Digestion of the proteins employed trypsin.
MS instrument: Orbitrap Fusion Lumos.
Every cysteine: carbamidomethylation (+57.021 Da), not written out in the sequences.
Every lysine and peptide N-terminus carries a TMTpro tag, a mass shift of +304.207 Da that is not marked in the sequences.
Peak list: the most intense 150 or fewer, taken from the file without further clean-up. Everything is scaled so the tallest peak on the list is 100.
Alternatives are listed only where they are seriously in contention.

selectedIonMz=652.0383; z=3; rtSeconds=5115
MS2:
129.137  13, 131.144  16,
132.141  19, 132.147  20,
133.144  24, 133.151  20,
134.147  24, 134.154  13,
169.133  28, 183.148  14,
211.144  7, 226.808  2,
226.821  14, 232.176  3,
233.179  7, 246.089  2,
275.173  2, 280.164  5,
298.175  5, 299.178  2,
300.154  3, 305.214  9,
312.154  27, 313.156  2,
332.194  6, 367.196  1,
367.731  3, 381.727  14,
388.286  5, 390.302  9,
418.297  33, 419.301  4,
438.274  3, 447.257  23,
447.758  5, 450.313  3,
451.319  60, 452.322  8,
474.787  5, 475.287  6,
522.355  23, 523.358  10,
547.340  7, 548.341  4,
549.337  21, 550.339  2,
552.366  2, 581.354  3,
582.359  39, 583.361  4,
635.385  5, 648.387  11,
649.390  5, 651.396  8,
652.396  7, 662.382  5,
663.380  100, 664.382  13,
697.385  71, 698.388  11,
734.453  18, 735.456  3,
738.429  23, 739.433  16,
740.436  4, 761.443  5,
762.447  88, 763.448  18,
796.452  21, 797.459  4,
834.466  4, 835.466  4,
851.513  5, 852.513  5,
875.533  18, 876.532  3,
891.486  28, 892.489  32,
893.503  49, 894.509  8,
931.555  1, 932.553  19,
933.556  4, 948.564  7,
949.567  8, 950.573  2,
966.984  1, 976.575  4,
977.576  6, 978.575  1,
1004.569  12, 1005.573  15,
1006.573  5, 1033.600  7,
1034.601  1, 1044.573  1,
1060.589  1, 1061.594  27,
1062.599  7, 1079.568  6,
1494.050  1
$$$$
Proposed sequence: IMNVLGEPVDMK
Probability: 0.99
PTMs: only the fixed ones
Molecular formula: C74[13C]14H150N16[15N]4O24S2
Monoisotopic mass: 1953.0924 Da
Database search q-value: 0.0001
Ions assigned: [(129.137, "reporter ion"), (131.144, "reporter ion"), (132.141, "reporter ion"), (132.147, "reporter ion"), (133.144, "reporter ion"), (133.151, "reporter ion"), (134.147, "reporter ion"), (134.154, "reporter ion"), (246.089, "int(MN)"), (300.154, "int(LGE)"), (305.214, "intact tag"), (312.154, "int(PVD)"), (313.156, "int(PVD)+i"), (390.302, "a(1)"), (418.297, "b(1)"), (419.301, "b(1)+i"), (447.257, "y(5)(2+)"), (447.758, "y(5)(2+)+i"), (451.319, "y(1)"), (452.322, "y(1)+i"), (549.337, "b(2)"), (550.339, "b(2)+i"), (582.359, "y(2)"), (583.361, "y(2)+i"), (635.385, "a(3)"), (663.380, "b(3)"), (664.382, "b(3)+i"), (697.385, "y(3)"), (698.388, "y(3)+i"), (734.453, "a(4)"), (735.456, "a(4)+i"), (762.447, "b(4)"), (763.448, "b(4)+i"), (796.452, "y(4)"), (797.459, "y(4)+i"), (875.533, "b(5)"), (876.532, "b(5)+i"), (893.503, "y(5)"), (894.509, "y(5)+i"), (932.553, "b(6)"), (933.556, "b(6)+i"), (1033.600, "a(7)"), (1034.601, "a(7)+i"), (1044.573, "b(7)-NH3"), (1061.594, "b(7)"), (1062.599, "b(7)+i"), (1079.568, "y(7)")]